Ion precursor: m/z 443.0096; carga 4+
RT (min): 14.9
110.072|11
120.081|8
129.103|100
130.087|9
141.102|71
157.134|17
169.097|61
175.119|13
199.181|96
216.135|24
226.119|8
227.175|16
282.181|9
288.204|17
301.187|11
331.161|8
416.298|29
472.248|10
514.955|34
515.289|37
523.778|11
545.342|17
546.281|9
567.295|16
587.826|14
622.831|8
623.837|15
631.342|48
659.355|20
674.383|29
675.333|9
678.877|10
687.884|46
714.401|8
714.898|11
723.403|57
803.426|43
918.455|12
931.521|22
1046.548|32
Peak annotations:
| m/z | ion |
|---|---|
| 129.10 | y1-H2O |
| 199.18 | a2 |
| 141.10 | int(PA-CO) |
| 169.10 | int(PA) |
| 723.40 | y12++ |
| 631.34 | y10++ |
| 687.88 | y11++ |
| 803.43 | y6 |
| 515.29 | y13+++ iso1 |
| 514.96 | y13+++ |
| 1046.55 | y8 |
| 416.30 | y3 |
| 674.38 | y5 |
| 216.14 | int(SK) |
| 931.52 | y7 |
| 545.34 | y4 |
| 227.18 | b2 |
| 587.83 | y9++ |
| 714.90 | y12-H2O++ iso1 |
| 523.78 | y8++ |
| 678.88 | y11-H2O++ |
| 282.18 | int(LPA) |
| 130.09 | y1-NH3 |
| 714.40 | y12-H2O++ |
| 331.16 | int(SKD) |
| 622.83 | y10-NH3++ |
Interpretation: ILPALSKDKEEEIRK - 99%
Theoretical neutral mass: 1768.0094 Da | Precursor mass error: -0.1 ppm | Share of listed intensity explained: 83% | Cleavages seen: 11 of 14 | Species: Homo sapiens

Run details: The material is from Homo sapiens. Sample details: material: primary fibroblasts; treatment: untreated control; extract: cytoplasmic fraction; method: LC-MS/MS data-dependent, Q Exactive, label-free. Enzyme: trypsin. Note that fragmentation was by HCD.